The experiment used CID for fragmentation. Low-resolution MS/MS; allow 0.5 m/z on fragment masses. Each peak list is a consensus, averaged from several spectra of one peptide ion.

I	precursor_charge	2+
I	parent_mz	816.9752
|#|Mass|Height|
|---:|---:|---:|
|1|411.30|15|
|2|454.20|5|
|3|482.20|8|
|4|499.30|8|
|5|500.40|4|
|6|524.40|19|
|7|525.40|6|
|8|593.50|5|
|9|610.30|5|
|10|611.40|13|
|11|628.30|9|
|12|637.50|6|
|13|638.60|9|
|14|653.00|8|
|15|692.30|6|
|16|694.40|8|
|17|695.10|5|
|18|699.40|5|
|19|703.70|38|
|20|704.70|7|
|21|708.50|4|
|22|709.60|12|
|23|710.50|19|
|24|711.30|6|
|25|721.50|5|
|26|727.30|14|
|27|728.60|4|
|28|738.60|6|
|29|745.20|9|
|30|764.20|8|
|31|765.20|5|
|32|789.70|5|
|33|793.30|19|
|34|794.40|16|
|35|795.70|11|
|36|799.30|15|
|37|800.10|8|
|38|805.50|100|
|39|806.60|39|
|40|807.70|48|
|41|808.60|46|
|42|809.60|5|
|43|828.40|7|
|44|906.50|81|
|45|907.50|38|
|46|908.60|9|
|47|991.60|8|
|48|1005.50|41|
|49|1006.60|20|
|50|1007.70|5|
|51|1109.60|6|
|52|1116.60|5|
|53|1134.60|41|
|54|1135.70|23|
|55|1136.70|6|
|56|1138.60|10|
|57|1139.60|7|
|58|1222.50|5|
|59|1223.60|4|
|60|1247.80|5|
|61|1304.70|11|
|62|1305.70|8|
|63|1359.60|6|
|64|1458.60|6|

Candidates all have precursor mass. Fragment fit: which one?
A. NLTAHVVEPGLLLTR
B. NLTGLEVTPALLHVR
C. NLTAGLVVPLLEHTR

Result: B, NLTGLEVTPALLHVR. Tally of matched b and y ions: 5 for A, 21 for B and 4 for C.

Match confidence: 0.99
Peak assignments: y3 (411.30) | b5-NH3 (482.20) | b5 (499.30) | y4 (524.40) | y4 13C (525.40) | b6-H2O (610.30) | b6-NH3 (611.40) | b6 (628.30) | y5 (637.50) | y12²⁺ (653.00) | a7 (699.40) | y13²⁺ (703.70) | y6 (708.50) | b7 (727.30) | y7 (805.50) | y7 13C (806.60) | precursor-H2O²⁺ (807.70) | b8 (828.40) | y8 (906.50) | y8 13C (907.50) | y9 (1005.50) | y9 13C (1006.60) | b11 (1109.60) | y10-H2O (1116.60) | y10 (1134.60) | y10 13C (1135.70) | y11 (1247.80) | y12 (1304.70) | y12 13C (1305.70) | b13 (1359.60)